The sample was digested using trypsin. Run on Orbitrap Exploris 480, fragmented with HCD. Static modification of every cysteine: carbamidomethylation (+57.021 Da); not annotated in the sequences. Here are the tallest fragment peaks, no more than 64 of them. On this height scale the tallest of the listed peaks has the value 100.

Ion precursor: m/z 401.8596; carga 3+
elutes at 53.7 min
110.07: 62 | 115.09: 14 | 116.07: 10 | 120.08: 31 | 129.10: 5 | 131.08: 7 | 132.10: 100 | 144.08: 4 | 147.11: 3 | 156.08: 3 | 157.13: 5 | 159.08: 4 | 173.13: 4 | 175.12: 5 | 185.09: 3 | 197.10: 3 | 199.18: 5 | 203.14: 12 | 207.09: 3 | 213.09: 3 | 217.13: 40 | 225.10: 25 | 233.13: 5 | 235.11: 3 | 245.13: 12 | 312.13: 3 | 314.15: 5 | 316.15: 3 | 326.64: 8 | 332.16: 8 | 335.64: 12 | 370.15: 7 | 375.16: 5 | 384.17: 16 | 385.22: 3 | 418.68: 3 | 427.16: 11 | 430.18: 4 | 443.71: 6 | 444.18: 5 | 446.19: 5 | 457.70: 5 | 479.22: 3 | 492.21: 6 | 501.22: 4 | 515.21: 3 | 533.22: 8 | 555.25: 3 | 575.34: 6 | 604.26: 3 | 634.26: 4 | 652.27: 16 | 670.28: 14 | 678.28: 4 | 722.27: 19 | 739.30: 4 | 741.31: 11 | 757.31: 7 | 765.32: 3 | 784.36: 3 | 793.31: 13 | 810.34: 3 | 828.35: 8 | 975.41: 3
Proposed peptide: HSSDKDPFSAL
Match probability: 0.99
Modifications: none; Molecular formula: C52H78N14O19; Mass error: +0.2 ppm; Matched intensity: 69%; Neutral mass: 1202.557 Da
Fragment ions: 132.10 is y1 | 110.07 is H immonium | 217.13 is int PF-CO | 120.08 is F immonium | 225.10 is b2 | 652.27 is b6-H2O | 384.17 is b7(2+) | 670.28 is b6 | 335.64 is b6(2+) | 203.14 is y2 | 245.13 is int PF | 427.16 is b4 | 326.64 is b6-H2O(2+) | 332.16 is int PFS | 131.08 is int SA-CO | 492.21 is b9-H2O(2+) | 314.15 is int PFS-H2O | 457.70 is b8(2+) | 446.19 is int SDKD | 375.16 is b7-H2O(2+) | 159.08 is int SA | 501.22 is b9(2+) | 197.10 is a2 | 213.09 is int DP | 555.25 is b5 | 312.13 is b3 | 185.09 is int DP-CO | 235.11 is int FS | 207.09 is b2-H2O